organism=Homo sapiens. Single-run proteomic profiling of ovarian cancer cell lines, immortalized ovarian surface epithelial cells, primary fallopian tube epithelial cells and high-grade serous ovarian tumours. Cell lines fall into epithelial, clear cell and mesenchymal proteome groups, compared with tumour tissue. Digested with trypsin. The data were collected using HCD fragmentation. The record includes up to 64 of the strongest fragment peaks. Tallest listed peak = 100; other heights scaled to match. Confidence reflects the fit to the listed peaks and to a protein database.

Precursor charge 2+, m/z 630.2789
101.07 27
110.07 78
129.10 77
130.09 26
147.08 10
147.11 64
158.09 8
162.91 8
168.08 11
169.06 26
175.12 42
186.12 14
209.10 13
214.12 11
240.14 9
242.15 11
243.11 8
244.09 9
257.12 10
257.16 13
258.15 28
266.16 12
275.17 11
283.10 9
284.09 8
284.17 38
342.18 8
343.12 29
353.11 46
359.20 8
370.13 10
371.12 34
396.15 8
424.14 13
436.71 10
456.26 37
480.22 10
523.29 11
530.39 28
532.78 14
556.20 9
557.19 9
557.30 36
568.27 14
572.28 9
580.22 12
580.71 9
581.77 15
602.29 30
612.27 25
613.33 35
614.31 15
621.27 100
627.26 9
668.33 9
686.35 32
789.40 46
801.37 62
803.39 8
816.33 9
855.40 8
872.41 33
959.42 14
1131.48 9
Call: QGDSADETTAHK (prob. 99%)
Theoretical neutral mass: 1258.5426 Da | Error: +0.5 ppm | Intensity explained: 57% | Source protein: CKLF-like MARVEL transmembrane domain-containing protein 3 (CMTM3, Q96MX0) | Location: 160-171 | Measured neutral mass: 1258.543 Da
Peaks accounted for:
| m/z | ion |
|---|---|
| 101.07 | a1 |
| 110.07 | immonium H |
| 129.10 | y1-H2O |
| 130.09 | y1-NH3 |
| 147.11 | y1 |
| 158.09 | a2 |
| 168.08 | b2-H2O |
| 169.06 | b2-NH3 |
| 209.10 | internal AH |
| 266.16 | y2-H2O |
| 283.10 | b3-H2O |
| 284.09 | b3-NH3 |
| 284.17 | y2 |
| 370.13 | b4-H2O |
| 371.12 | b4-NH3 |
| 436.71 | y8++ |
| 456.26 | y4 |
| 480.22 | y9++ |
| 556.20 | b6-H2O |
| 557.19 | b6-NH3 |
| 557.30 | y5 |
| 621.27 | prec-H2O++ |
| 668.33 | y6-H2O |
| 686.35 | y6 |
| 801.37 | y7 |
| 872.41 | y8 |
| 1131.48 | y11 |